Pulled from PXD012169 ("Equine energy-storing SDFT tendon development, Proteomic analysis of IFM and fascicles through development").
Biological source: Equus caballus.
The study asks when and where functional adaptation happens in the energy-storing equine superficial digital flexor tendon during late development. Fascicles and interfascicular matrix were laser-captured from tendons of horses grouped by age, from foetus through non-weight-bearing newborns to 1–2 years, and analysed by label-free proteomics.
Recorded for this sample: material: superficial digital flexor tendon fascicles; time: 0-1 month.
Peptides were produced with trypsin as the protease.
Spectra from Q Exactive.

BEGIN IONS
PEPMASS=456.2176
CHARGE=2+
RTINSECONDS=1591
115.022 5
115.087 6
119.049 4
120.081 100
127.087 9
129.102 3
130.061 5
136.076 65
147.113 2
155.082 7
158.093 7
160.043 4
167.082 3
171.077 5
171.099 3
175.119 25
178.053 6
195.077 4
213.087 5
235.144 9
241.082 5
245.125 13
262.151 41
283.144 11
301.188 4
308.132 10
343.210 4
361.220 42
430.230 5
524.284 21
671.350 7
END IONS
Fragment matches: 175.119 -> y1 +R | 262.151 -> y2 +S | 361.220 -> y3 +V | 524.284 -> y4 +Y | 671.350 -> y5 +F | 241.082 -> b2 +(pyro)-QE | 158.093 -> y1-NH3 | 245.125 -> y2-NH3 | 343.210 -> y3-H2O | 213.087 -> a2 | 120.081 -> imm F | 136.076 -> imm Y
Best candidate: (pyro)-QEFYVSR - 0.98
Formula: C42H58N10O13
Calculated monoisotopic mass: 910.4185 Da
Error: +2.4 ppm
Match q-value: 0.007
Source protein: Collagen alpha-1(XII) chain (COL12A1, A0A3Q2HPX3)
Species: Equus caballus
Precursor neutral mass: 910.421 Da
Residues whose order the peaks leave open: Q1-E2